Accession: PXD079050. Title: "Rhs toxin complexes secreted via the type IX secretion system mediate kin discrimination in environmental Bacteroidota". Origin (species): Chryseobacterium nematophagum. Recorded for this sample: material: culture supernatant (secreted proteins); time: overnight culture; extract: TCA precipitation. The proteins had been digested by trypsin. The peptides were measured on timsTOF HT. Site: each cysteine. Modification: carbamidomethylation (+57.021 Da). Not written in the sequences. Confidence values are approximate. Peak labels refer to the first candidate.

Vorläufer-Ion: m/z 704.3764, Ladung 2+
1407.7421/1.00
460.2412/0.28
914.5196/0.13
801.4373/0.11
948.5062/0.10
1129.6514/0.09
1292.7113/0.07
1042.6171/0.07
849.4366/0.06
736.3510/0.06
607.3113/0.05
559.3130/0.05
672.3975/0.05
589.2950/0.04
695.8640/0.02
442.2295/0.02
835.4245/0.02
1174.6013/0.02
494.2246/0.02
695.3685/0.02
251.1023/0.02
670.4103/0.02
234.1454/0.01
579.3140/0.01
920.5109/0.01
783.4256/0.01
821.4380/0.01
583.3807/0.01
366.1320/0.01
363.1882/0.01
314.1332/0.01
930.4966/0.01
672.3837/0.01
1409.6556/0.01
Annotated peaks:
ion	m/z
y2 +SK	234.1454
y3 +E	363.1882
y4 +P	460.2412
y5 +V	559.3130
y6 +I	672.3975
y7 +E	801.4373
y8 +L	914.5196
y9 +K	1042.6171
y10 +S	1129.6514
y11 +Y	1292.7113
b3 +DYS	366.1320
b4 +K	494.2246
b5 +L	607.3113
b6 +E	736.3510
b7 +I	849.4366
b8 +V	948.5062
b10 +PE	1174.6013
y4-18	442.2295
y7-18	783.4256
b5-18	589.2950
b8-18	930.4966
a2	251.1023
a5	579.3140
a7	821.4380
a8	920.5109
p-18(2+)	695.3685
p-17(2+)	695.8640
p	1407.7421
internal PES	314.1332
Best match: DYSKLEIVPESK
Assignment confidence: very strong, 99%
Molecular formula: C63H102N14O22
Precursor mass error: +6.3 ppm
Explained intensity: 97%
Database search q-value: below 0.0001
Taxon: Chryseobacterium nematophagum